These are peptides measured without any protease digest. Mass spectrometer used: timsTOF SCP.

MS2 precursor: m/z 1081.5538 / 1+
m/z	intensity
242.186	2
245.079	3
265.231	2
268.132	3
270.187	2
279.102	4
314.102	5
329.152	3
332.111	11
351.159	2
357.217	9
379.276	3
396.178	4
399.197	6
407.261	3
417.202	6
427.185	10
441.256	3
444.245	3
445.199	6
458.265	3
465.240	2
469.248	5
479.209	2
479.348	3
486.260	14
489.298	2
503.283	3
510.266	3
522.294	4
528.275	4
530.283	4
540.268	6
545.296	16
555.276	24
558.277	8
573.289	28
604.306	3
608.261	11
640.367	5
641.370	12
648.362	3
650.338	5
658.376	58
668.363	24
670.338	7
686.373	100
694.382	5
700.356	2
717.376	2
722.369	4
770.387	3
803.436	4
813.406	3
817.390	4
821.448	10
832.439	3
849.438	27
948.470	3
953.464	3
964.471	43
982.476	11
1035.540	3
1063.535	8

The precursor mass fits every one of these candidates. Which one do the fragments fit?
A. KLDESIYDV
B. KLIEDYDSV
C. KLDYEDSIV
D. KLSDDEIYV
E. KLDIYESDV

Candidate A. b and y ion matches: 9 for A, 3 for B, 4 for C, 4 for D and 5 for E.

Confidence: confident, 99%
Fragment annotation:
686.373 b6+
658.376 a6+
964.471 b8+
573.289 b5+
849.438 b7+
555.276 b5-H2O+
668.363 b6-H2O+
545.296 a5+
486.260 b4+
332.111 internal DES
821.448 a7+
357.217 b3+
1063.535 precursor-H2O+
445.199 internal LDES
314.102 internal DES-H2O
396.178 y3+
279.102 internal YD
458.265 a4+
953.464 y8+
245.079 internal DE
479.209 internal SIYD
242.186 b2+